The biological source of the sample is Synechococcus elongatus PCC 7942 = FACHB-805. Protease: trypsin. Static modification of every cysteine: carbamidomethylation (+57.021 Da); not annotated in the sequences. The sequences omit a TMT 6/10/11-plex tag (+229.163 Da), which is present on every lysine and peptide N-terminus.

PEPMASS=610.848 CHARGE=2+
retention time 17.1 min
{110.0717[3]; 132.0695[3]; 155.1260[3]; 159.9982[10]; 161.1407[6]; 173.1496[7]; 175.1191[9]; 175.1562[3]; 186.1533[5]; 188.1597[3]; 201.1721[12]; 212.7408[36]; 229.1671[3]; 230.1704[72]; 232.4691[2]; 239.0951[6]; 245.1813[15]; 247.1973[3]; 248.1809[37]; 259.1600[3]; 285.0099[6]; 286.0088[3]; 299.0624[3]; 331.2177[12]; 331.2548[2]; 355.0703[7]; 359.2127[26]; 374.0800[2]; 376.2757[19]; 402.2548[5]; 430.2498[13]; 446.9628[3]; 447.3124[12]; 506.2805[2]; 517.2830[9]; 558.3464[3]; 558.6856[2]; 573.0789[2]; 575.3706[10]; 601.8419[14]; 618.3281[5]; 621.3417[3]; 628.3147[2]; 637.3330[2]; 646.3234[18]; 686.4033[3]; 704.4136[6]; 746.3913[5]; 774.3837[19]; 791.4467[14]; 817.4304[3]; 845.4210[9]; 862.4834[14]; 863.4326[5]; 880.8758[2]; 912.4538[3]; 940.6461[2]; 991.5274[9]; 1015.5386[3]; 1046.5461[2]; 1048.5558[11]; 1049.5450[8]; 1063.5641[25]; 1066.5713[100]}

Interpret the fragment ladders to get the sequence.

The precursor at m/z 610.848, charge 2+, has a neutral mass of 1219.681 Da.

y ladder (C-terminus first), start = water + proton (19.018):
y1 376.2757: +357.2579 = K(+229.16)
y2 447.3124: +71.0367 = A
y3 575.3706: +128.0582 = Q
y4 704.4136: +129.0430 = E
y5 791.4467: +87.0331 = S
y6 862.4834: +71.0367 = A
Spacing between the final y ion and MH+: 358.21 = E with the terminal +229.16

b series, N-terminal end first, starting from the mass of a proton (1.007):
b1 359.2127: +358.2054 = E with the terminal +229.16
b2 430.2498: +71.0371 = A
b3 517.2830: +87.0332 = S
b4 646.3234: +129.0404 = E
b5 774.3837: +128.0603 = Q
b6 845.4210: +71.0373 = A
Step from the final b ion to the whole peptide (MH+ - H2O): 357.26 = K(+229.16)

The peptide that matches is EASEQAK, with a calculated mass of 1219.681 Da.

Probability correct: 0.99
Peak labels: 230.1704 (cleaved tag), 331.2177 (a1), 359.2127 (b1), 376.2757 (y1), 402.2548 (a2), 430.2498 (b2), 447.3124 (y2), 517.2830 (b3), 558.3464 (y3-NH3), 575.3706 (y3), 601.8419 (parent-H2O²⁺), 618.3281 (a4), 628.3147 (b4-H2O), 646.3234 (b4), 686.4033 (y4-H2O), 704.4136 (y4), 746.3913 (a5), 774.3837 (b5), 791.4467 (y5), 817.4304 (a6), 845.4210 (b6), 862.4834 (y6)